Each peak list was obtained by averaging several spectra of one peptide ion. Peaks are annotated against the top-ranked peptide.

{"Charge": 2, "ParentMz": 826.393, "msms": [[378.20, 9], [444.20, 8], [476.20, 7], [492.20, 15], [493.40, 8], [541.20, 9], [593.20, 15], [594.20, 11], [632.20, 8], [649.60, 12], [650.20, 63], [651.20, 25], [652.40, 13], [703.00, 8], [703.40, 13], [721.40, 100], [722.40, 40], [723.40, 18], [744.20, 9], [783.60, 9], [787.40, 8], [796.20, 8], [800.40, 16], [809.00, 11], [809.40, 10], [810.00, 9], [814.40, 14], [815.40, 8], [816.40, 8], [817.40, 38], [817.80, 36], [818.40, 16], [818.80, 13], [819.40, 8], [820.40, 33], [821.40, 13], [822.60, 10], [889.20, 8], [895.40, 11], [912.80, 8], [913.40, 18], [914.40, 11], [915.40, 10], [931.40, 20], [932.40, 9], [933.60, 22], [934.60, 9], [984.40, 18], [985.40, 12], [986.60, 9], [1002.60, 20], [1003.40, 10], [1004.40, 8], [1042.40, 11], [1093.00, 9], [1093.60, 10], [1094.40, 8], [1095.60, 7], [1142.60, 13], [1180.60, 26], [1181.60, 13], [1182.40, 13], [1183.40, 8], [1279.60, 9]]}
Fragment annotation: 378.20 y3 | 444.20 a5 | 492.20 y4 | 541.20 b6-H2O | 593.20 y5 | 650.20 y6 | 651.20 y6 13C | 703.40 y7-H2O | 721.40 y7 | 722.40 y7 13C | 814.40 b8-H2O | 815.40 b8-H2O 13C | 817.40 parent-H2O++ | 820.40 y8 | 821.40 y8 13C | 913.40 b9-H2O | 914.40 b9-H2O 13C | 931.40 b9 | 932.40 b9 13C | 933.60 y9 | 934.60 y9 13C | 984.40 b10-H2O | 985.40 b10-H2O 13C | 1002.60 b10 | 1003.40 b10 13C | 1093.60 y10 | 1094.40 y10 13C | 1142.60 b12-H2O | 1180.60 y11 | 1181.60 y11 13C | 1279.60 y12
Suggested sequence: LGSDVSC[+57.0215]LVAGTNC[+57.0215]AK, 0.99
Elemental formula: C66H114N20O25S2
Intensity explained: 64%
Cleavages seen: 10 of 15

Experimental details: Sample origin: Danio rerio. The fragments were produced by CID. MS2 resolution: low (0.5 m/z tolerance).